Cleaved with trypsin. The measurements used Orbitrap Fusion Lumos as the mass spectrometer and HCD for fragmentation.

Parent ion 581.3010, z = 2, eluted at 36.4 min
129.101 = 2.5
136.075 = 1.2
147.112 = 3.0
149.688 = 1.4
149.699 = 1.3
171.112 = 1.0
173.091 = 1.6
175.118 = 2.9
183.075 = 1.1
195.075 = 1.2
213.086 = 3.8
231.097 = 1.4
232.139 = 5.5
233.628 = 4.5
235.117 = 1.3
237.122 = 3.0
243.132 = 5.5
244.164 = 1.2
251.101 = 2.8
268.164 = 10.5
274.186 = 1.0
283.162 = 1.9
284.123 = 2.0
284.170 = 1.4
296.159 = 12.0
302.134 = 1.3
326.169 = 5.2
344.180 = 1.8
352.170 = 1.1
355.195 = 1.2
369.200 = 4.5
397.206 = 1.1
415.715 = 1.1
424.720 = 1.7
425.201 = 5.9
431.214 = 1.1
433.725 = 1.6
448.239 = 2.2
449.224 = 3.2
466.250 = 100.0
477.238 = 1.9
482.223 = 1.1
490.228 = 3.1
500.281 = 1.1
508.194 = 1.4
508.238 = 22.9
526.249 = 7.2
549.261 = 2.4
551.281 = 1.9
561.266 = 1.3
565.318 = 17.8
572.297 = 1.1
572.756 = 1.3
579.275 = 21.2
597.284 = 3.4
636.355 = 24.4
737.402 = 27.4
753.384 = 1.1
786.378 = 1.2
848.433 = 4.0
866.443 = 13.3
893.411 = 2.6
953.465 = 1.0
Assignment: (-17.03)-QAIETAVPHGR
Confidence in the match: 99%
Modifications: cyclisation to pyroglutamate on the N-terminus
Molecular formula: C50H80N16O16
Monoisotopic mass: 1160.5938 Da
Precursor mass error: -5.5 ppm
Explained intensity: 87%
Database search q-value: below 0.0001
Order taken from the database: Q1-A2
Peaks accounted for: y1 at 175.118, y2 at 232.139, y3 at 369.200, y4 at 466.250, y5 at 565.318, y5^2+ at 283.162, y6 at 636.355, y7 at 737.402, y8 at 866.443, y8^2+ at 433.725, b2 at 183.075, b3 at 296.159, b4 at 425.201, b5 at 526.249, b6 at 597.284, y3-17 at 352.170, y4-18 at 448.239, y4-17 at 449.224, y8-18 at 848.433, y8-18^2+ at 424.720, b5-18 at 508.238, b6-18 at 579.275, a3 at 268.164, a4 at 397.206, prec-18^2+ at 572.297, int AV at 171.112, int TA at 173.091, int ET-18 at 213.086, int ET at 231.097, int PH at 235.117, int IE at 243.132, int ETA-18 at 284.123, int ETA at 302.134, int IET-18 at 326.169, int IET at 344.180